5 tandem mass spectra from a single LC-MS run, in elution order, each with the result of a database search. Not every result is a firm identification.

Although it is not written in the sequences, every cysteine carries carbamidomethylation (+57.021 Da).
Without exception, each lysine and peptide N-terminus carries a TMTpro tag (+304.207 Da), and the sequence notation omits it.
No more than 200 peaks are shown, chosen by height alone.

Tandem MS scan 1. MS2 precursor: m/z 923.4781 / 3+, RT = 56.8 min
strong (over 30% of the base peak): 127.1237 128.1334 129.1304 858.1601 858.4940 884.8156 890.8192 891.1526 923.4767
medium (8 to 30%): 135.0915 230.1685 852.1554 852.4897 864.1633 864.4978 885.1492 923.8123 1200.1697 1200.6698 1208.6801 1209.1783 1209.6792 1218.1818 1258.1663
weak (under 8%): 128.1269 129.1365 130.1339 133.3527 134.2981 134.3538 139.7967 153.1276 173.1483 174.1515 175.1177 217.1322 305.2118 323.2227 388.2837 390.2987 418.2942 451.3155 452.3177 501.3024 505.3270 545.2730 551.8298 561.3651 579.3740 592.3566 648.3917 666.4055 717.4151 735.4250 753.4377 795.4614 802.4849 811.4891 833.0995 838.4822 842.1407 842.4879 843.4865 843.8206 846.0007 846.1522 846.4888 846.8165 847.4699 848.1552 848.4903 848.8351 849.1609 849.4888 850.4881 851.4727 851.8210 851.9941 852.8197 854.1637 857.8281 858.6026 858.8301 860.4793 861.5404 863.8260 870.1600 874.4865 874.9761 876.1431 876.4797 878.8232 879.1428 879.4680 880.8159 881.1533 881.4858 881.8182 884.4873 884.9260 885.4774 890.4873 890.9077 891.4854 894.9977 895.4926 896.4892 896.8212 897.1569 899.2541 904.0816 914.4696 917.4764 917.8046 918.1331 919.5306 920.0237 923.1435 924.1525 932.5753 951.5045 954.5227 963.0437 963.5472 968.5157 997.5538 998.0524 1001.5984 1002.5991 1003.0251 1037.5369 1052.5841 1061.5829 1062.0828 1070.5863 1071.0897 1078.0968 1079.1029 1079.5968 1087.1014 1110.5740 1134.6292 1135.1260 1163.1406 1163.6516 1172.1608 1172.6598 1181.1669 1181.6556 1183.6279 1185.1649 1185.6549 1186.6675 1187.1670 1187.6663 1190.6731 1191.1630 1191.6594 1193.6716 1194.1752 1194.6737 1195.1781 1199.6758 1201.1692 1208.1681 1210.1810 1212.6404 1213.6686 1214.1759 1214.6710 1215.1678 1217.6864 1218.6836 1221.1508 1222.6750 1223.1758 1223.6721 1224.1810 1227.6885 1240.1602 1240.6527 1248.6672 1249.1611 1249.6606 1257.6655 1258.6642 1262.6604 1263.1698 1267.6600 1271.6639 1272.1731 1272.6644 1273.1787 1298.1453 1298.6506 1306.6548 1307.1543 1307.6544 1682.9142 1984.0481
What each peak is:
ion	m/z
y1 +K	451.3155
y2 +Q	579.3740
y3 +S	666.4055
b1 +L	418.2942
b2 +S	505.3270
b3 +S	592.3566
b5 +LR	861.5404
b6 +A	932.5753
b10++	860.4793
b12++ +SE	968.5157
y2-H2O	561.3651
y3-H2O	648.3917
y4-H3PO4	735.4250
y6-H3PO4	951.5045
b7-H3PO4	1001.5984
b7-H3PO4++	501.3024
b8-H3PO4++	551.8298
b10-H3PO4++	811.4891
b10-H2O++	851.4727
b11-H2O++	894.9977
b12-H3PO4++	919.5306
b13-H3PO4++	1003.0251
b15-H3PO4++	1110.5740
a1	390.2987
p-H3PO4+++	890.8192
p-H2O+++	917.4764
p+++	923.4767
intact tag	305.2118
reporter ion	127.1237
reporter ion	128.1269
reporter ion	128.1334
reporter ion	129.1304
reporter ion	129.1365
reporter ion	130.1339
y1 isotope	452.3177
p-H3PO4+++ isotope	891.1526
p-H3PO4+++ 2nd isotope	891.4854
b11-H2O++ isotope	895.4926
p-H2O+++ isotope	917.8046
p-H2O+++ 2nd isotope	918.1331
p+++ isotope	923.8123
p+++ 2nd isotope	924.1525
b7-H3PO4 isotope	1002.5991
Peptide call: LSSLRAS[+79.9663]TSKSES[+79.9663]SQK, likely; alternatively LSSLRAS[+79.9663]TSKS[+79.9663]ESSQK, unlikely; alternatively LSS[+79.9663]LRASTSKSES[+79.9663]SQK, unlikely

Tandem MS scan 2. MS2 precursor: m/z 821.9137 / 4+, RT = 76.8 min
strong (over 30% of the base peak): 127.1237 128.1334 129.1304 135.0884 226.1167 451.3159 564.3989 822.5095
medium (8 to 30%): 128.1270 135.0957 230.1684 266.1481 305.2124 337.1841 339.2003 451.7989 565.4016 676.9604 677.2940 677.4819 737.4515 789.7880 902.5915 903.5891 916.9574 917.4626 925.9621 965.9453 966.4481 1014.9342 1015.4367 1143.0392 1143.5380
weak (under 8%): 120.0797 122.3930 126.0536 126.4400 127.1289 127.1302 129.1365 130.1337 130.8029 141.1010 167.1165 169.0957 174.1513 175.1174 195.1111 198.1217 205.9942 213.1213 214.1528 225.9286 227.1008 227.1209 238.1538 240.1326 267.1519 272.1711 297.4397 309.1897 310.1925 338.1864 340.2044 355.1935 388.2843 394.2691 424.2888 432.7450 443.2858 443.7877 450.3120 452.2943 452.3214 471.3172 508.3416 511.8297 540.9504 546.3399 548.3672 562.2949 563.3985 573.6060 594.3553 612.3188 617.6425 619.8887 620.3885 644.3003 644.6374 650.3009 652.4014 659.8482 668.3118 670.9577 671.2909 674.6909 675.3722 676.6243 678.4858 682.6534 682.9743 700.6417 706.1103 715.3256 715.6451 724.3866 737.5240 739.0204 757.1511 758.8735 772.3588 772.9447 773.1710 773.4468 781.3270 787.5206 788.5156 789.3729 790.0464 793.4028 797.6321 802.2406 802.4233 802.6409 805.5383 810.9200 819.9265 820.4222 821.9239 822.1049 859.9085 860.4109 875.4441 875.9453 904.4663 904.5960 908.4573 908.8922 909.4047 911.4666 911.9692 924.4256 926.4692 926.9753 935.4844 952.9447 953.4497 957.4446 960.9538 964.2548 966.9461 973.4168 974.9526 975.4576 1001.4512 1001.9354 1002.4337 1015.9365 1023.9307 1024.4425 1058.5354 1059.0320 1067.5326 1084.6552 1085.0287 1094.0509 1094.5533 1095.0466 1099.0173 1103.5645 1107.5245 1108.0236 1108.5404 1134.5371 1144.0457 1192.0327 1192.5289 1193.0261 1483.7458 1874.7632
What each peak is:
ion	m/z
y1 +K	451.3159
y2 +I	564.3989
y3 +L	677.4819
y4 +Q	805.5383
y5 +P	902.5915
y5++	451.7989
y9++	619.8887
b3++ +KRE	511.8297
b5++ +S[+79.9663]E	659.8482
b9++	908.8922
b10++ +E	973.4168
b11++ +T	1023.9307
b15++	1192.0327
y5-NH3++	443.2858
b4-H3PO4++	546.3399
b7-H3PO4++	758.8735
b9-H3PO4++	859.9085
b10-H3PO4++	924.4256
b11-H3PO4++	974.9526
b11-H2O++	1014.9342
b14-H3PO4++	1107.5245
b15-H3PO4++	1143.0392
int. PAA	240.1326
int. PPA	266.1481
int. PPAA	337.1841
int. PQL	339.2003
int. PPAAPQ	562.2949
intact tag	305.2124
reporter ion	127.1237
reporter ion	127.1289
reporter ion	127.1302
reporter ion	128.1270
reporter ion	128.1334
reporter ion	129.1304
reporter ion	129.1365
reporter ion	130.1337
int. PPA isotope	267.1519
int. PPAA isotope	338.1864
int. PQL isotope	340.2044
y5-NH3++ isotope	443.7877
y1 isotope	452.3214
y2 isotope	565.4016
y9++ isotope	620.3885
y3 isotope	678.4858
b9-H3PO4++ isotope	860.4109
y5 isotope	903.5891
y5 2nd isotope	904.5960
b11-H3PO4++ isotope	975.4576
b11-H2O++ isotope	1015.4367
b11-H2O++ 2nd isotope	1015.9365
b14-H3PO4++ isotope	1108.0236
b15-H3PO4++ isotope	1143.5380
b15-H3PO4++ 2nd isotope	1144.0457
b15++ isotope	1192.5289
b15++ 2nd isotope	1193.0261
Peptide call: KRES[+79.9663]ES[+79.9663]ESDETPPAAPQLIK, likely; alternatively KRES[+79.9663]ESES[+79.9663]DETPPAAPQLIK, unlikely
Protein: H/ACA ribonucleoprotein complex subunit DKC1 (DKC1, O60832) | Protein's organism: Homo sapiens

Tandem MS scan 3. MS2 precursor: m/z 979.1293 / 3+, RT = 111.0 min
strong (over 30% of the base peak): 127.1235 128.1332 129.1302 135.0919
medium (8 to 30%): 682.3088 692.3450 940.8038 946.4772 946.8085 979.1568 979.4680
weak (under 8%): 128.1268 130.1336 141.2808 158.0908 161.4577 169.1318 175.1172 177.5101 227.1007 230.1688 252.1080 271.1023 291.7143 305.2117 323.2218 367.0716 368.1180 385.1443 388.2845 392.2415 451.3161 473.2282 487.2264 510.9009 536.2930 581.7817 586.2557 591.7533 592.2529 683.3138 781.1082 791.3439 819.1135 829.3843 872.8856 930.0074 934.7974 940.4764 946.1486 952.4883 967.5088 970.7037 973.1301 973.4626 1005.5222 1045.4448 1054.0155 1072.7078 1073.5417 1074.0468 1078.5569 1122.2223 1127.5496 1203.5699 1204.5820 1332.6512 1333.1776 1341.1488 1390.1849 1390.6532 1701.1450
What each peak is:
ion	m/z
y2 +HD	271.1023
y3 +N	385.1443
y6 +PSI	682.3088
y7 +F	829.3843
y14++	967.5088
y16++ +PD	1073.5417
b1 +S	392.2415
b3 +GS	536.2930
b14++	1054.0155
b15++ +F	1127.5496
b19++	1333.1776
y3-NH3	368.1180
b5-H3PO4	692.3450
b15-H3PO4++	1078.5569
p-H3PO4+++	946.4772
p-H2O+++	973.1301
intact tag	305.2117
reporter ion	127.1235
reporter ion	128.1268
reporter ion	128.1332
reporter ion	129.1302
reporter ion	130.1336
y6 isotope	683.3138
p-H3PO4+++ isotope	946.8085
p-H2O+++ isotope	973.4626
y16++ isotope	1074.0468
Peptide call: SGSSS[+79.9663]PDSEITELKFPSINHD, likely; alternatively SGSS[+79.9663]SPDSEITELKFPSINHD, unlikely

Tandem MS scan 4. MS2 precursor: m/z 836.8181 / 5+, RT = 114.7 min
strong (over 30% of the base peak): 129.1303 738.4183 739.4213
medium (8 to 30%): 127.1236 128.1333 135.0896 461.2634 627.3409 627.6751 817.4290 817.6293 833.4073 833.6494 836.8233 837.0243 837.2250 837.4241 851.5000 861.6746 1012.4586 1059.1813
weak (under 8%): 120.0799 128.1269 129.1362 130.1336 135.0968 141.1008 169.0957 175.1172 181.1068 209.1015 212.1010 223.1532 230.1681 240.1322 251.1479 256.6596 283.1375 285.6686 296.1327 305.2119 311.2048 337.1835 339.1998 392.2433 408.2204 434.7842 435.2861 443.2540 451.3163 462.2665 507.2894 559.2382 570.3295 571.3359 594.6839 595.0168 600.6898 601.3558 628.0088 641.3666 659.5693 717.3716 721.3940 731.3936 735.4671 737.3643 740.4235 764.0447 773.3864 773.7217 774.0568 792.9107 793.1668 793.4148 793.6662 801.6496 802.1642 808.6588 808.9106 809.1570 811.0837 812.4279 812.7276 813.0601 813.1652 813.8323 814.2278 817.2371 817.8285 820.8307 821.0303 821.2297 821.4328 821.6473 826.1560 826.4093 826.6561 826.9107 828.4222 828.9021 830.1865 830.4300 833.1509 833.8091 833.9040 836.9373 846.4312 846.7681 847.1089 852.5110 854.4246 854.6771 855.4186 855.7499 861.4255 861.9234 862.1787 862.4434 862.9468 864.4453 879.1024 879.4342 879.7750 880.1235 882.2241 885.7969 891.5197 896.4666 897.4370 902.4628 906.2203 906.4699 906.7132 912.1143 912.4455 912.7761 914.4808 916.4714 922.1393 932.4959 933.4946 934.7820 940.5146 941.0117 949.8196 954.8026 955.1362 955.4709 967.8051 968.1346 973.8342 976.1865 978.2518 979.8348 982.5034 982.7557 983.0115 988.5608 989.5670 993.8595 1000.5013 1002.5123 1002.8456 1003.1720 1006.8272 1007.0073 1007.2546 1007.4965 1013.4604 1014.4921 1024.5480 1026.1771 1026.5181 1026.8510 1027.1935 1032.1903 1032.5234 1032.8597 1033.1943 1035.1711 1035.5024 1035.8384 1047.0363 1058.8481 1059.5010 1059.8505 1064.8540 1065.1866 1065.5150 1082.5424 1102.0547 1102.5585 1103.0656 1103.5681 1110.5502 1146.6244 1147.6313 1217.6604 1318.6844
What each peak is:
ion	m/z
y1 +R	175.1172
y6	570.3295
y6++	285.6686
y7 +A	641.3666
y8 +P	738.4183
y9 +L	851.5000
y10 +H	988.5608
y12 +SA	1146.6244
y13 +A	1217.6604
y22++	1102.0547
b1 +S	392.2433
b2 +S[+79.9663]	559.2382
b5 +PQL	897.4370
b6 +D	1012.4586
b15+++	812.7276
b18+++ +QAV	912.1143
b19+++ +Q	954.8026
b23+++	1064.8540
y8-NH3	721.3940
y18-NH3++	864.4453
b2-H3PO4	461.2634
b6-H3PO4	914.4808
b11-H3PO4++	940.5146
b18-H3PO4++	1318.6844
p-H3PO4^5	817.2371
p^5	836.8233
int. PA-CO	141.1008
int. PA	169.0957
int. AH-CO	181.1068
int. AH	209.1015
int. HL-CO	223.1532
int. APA	240.1322
int. HL	251.1479
int. SAH	296.1327
int. PAPA	337.1835
int. PQL	339.1998
int. PAPAA	408.2204
int. PAPAAV	507.2894
intact tag	305.2119
reporter ion	127.1236
reporter ion	128.1269
reporter ion	128.1333
reporter ion	129.1303
reporter ion	129.1362
reporter ion	130.1336
b2-H3PO4 isotope	462.2665
y6 isotope	571.3359
y8 isotope	739.4213
y8 2nd isotope	740.4235
b15+++ isotope	813.0601
p^5 isotope	837.0243
p^5 2nd isotope	837.2250
p^5 3rd isotope	837.4241
y9 isotope	852.5110
b18+++ isotope	912.4455
b18+++ 2nd isotope	912.7761
b11-H3PO4++ isotope	941.0117
b19+++ isotope	955.1362
b19+++ 2nd isotope	955.4709
y10 isotope	989.5670
b6 isotope	1013.4604
b23+++ isotope	1065.1866
b23+++ 2nd isotope	1065.5150
y22++ isotope	1102.5585
y22++ 2nd isotope	1103.0656
y22++ 3rd isotope	1103.5681
y12 isotope	1147.6313
Peptide call: SS[+79.9663]PQLDPLRKS[+79.9663]PTMEQAVQTASAHLPAPAAVGR, likely; alternatively S[+79.9663]SPQLDPLRKS[+79.9663]PTMEQAVQTASAHLPAPAAVGR, unlikely
Protein: Protein LSM14 homolog A (LSM14A, Q8ND56) | Protein's organism: Homo sapiens

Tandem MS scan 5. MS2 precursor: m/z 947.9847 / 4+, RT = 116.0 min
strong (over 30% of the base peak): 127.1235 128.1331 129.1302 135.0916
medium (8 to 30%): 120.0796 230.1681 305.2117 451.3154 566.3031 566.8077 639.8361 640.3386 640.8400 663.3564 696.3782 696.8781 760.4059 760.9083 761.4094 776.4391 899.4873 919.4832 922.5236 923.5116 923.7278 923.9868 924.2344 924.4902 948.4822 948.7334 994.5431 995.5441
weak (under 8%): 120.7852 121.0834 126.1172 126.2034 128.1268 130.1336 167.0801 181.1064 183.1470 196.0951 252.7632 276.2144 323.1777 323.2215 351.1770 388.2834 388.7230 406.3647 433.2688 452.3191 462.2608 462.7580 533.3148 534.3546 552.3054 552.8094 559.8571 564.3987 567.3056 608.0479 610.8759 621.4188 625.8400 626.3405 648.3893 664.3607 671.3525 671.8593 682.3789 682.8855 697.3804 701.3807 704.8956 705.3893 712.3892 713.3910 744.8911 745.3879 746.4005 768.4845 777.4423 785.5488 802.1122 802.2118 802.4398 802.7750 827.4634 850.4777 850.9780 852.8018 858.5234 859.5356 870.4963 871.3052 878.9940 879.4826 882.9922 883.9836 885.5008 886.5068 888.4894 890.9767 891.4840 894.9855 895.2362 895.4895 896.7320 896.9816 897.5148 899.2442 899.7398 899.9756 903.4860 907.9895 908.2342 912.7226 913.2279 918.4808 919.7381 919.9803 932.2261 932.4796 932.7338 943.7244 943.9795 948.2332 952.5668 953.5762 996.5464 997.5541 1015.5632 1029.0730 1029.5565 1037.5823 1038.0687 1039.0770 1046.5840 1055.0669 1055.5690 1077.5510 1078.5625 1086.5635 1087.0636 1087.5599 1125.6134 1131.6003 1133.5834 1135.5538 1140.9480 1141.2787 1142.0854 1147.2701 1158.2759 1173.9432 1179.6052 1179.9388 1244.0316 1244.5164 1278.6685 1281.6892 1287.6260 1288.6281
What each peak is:
ion	m/z
y1 +K	451.3154
y3 +NM[+15.9949]	712.3892
y5 +PL	922.5236
y8 +PTS[+79.9663]	1287.6260
y14++	1135.5538
b1 +Q	433.2688
b3 +TE	663.3564
b4 +L	776.4391
b5 +F	923.5116
b6 +A	994.5431
b7 +H	1131.6003
b7++	566.3031
b8 +F	1278.6685
b8++	639.8361
b9++ +I	696.3782
b10++ +Q	760.4059
y2-CH4SO	534.3546
y3-CH4SO	648.3893
y5-CH4SO	858.5234
y14-H3PO4++	1086.5635
p-NH3++++	943.7244
Imm-F	120.0796
intact tag	305.2117
reporter ion	126.1172
reporter ion	127.1235
reporter ion	128.1268
reporter ion	128.1331
reporter ion	129.1302
reporter ion	130.1336
Imm-F isotope	121.0834
y1 isotope	452.3191
b7++ isotope	566.8077
b7++ 2nd isotope	567.3056
b8++ isotope	640.3386
b8++ 2nd isotope	640.8400
b3 isotope	664.3607
b9++ isotope	696.8781
b9++ 2nd isotope	697.3804
y3 isotope	713.3910
b10++ isotope	760.9083
b10++ 2nd isotope	761.4094
b4 isotope	777.4423
p-NH3++++ isotope	943.9795
b6 isotope	995.5441
b6 2nd isotope	996.5464
b6 3rd isotope	997.5541
y14-H3PO4++ isotope	1087.0636
y14-H3PO4++ 2nd isotope	1087.5599
y8 isotope	1288.6281
Peptide call: QTELFAHFIQPSAQKS[+79.9663]PTS[+79.9663]PLNM[+15.9949]K, likely; alternatively QTELFAHFIQPS[+79.9663]AQKSPTS[+79.9663]PLNM[+15.9949]K, unlikely; alternatively QTELFAHFIQPSAQKS[+79.9663]PT[+79.9663]SPLNM[+15.9949]K, unlikely; alternatively QTELFAHFIQPSAQKSPT[+79.9663]S[+79.9663]PLNM[+15.9949]K, unlikely

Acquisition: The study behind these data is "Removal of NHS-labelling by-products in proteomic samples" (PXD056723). Species in the dataset: Homo sapiens and Bos taurus. Sample conditions: strain: Expi293; material: cell line tryptic peptides; treatment: pooled quench conditions; extract: phosphopeptide enriched (Zr IMAC); pooled channels: Tris, hydroxylamine, methylamine quench. The digest was prepared with trypsin. Spectra were acquired by HCD fragmentation; the instrument was Orbitrap Ascend.